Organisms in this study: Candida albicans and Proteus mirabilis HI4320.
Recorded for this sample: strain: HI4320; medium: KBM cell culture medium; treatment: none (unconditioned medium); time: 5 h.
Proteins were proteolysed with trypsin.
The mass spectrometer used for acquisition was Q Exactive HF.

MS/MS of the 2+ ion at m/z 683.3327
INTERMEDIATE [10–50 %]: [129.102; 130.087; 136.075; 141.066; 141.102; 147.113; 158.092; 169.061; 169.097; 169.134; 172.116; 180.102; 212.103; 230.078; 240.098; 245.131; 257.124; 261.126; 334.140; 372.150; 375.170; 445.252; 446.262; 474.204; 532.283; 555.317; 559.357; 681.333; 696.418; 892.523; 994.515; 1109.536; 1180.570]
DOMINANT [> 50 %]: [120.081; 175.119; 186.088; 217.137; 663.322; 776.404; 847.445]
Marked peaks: y1 +R (175.12); y5 (445.25); y6 +S (532.28); y7 +M (663.32); y8 +I (776.40); y9 +A (847.45); y10 +F (994.52); y11 +D (1109.54); y12 +A (1180.57); b2 +AN (186.09); b3 +A (257.12); b4 +D (372.15); b2-NH3 (169.06); b3-NH3 (240.10); a2 (158.09); internal-IM-CO (217.14); internal-IM (245.13); internal-ADF (334.14); immonium F (120.08)
Plausible peptides:
1. ANADFAIMSGGGVR [confident, 99%]
PTMs: none
Chemical formula: C57H92N18O19S
Monoisotopic mass: 1364.6507 Da
Precursor error: +0.1 ppm
Protein: Protein UshA [includes: UDP-sugar hydrolase and 5'-nucleotidase] (ushA, B4F1P5)
Order taken from the database: A1-N2, G10-V13